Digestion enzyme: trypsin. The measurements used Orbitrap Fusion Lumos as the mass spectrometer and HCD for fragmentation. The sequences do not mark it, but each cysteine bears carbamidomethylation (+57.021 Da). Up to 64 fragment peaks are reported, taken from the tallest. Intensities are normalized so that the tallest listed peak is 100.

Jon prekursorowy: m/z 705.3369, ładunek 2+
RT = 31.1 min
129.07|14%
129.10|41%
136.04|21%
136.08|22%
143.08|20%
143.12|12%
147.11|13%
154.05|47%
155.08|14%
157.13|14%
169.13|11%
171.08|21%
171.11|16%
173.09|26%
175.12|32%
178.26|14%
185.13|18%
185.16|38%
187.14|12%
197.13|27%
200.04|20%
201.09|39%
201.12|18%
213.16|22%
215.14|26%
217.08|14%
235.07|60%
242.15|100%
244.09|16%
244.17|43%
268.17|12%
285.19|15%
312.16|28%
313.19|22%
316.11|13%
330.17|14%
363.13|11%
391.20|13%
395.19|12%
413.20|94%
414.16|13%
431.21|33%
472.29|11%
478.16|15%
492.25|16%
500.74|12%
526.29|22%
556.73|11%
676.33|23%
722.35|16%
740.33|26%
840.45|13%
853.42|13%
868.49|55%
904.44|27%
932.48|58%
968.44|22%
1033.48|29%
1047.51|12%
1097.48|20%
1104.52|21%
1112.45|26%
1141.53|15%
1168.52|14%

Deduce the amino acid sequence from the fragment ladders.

Given a precursor m/z of 705.3369 and a charge of 2+, the neutral mass equals 1408.659 Da.

Take water plus a proton (19.018) as the start and read the y series from the C-terminus:
y1 147.11: +128.09 = K
y2 244.17: +97.06 = P
y3 391.20: +147.03 = M(+15.99)
y4 492.25: +101.05 = T
y6 740.33: +248.08 = a gap consistent with M(+15.99) + T
y7 853.42: +113.09 = L/I
y8 968.44: +115.02 = D
y9 1097.48: +129.04 = E
y10 1168.52: +71.04 = A
Gap from the last y ion to MH+: 241.15 = a gap consistent with L/I + Q

b fragments, read from the N-terminus, starting with one proton (1.007):
b? 129.07: +128.06 = a gap consistent with Q, or A + G
b? 242.15: +113.08 = L/I
b? 313.19: +71.04 = A

Combined: {128.06}LAEDL{248.08}TM[Oxidation]PK. These steps give only the mass of each gap. Each L may be isoleucine.

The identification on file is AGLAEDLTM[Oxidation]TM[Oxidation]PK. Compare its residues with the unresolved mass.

AG weighs 128.059, for the gap of 128.06.
TM[Oxidation] weighs 248.083, for the gap of 248.08.
Calculated mass 1408.658 Da; observed 1408.659 Da.

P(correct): 99%
Identified fragments:
- 147.11: y1
- 244.17: y2
- 391.20: y3
- 492.25: y4
- 740.33: y6
- 853.42: y7
- 968.44: y8
- 1097.48: y9
- 1168.52: y10
- 129.07: b2
- 242.15: b3
- 313.19: b4
- 129.10: y1-H2O
- 676.33: y6-CH4SO
- 904.44: y8-CH4SO
- 1033.48: y9-CH4SO
- 1104.52: y10-CH4SO
- 285.19: a4
- 312.16: internal DLT-H2O
- 316.11: internal AED
- 330.17: internal DLT